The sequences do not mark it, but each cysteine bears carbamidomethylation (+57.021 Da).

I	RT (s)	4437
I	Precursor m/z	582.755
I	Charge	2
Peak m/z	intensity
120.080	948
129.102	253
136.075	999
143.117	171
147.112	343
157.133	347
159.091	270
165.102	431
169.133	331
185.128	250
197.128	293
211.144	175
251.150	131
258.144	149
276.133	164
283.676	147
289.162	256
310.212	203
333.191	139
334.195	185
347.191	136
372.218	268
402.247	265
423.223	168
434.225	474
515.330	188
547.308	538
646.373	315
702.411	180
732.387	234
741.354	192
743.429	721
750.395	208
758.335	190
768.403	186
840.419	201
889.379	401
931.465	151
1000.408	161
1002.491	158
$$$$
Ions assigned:
147.11,y1
423.22,y3
758.34,y6
889.38,y7
276.13,b2
129.10,y1-H2O
258.14,y2-H2O
1000.41,y8-NH3
120.08,imm F
136.08,imm Y
Shortlist:
- FQMDGYFEK (confidence 0.98)
Monoisotopic mass: 1163.4957 Da
Backbone bonds with an ion: 4 of 8
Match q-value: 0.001
Observed mass: 1163.495 Da
Residues the ladder does not order: F1-Q2, D4-Y6, F7-E8
Probably co-isolated: GSSDDWLIGGR, 2+, precursor 581.78. Ions: y3 289.16, y4 402.25, y5 515.33, y8 931.47

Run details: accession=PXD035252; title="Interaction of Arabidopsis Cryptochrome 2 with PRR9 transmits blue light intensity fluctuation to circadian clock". The sample originates from Arabidopsis thaliana. Recorded for this sample: genotype: PRR9:PRR9-GFP transgenic; material: seedlings; treatment: blue light 40 µmol m-2 s-1; time: 5 h blue light from ZT0 (ZT5); medium: MS medium with 3% sucrose; extract: GFP-Trap immunoprecipitation of PRR9-GFP, on-bead trypsin digest. The proteins were cleaved with trypsin. Fragmentation by HCD; spectra measured on Orbitrap Fusion Lumos.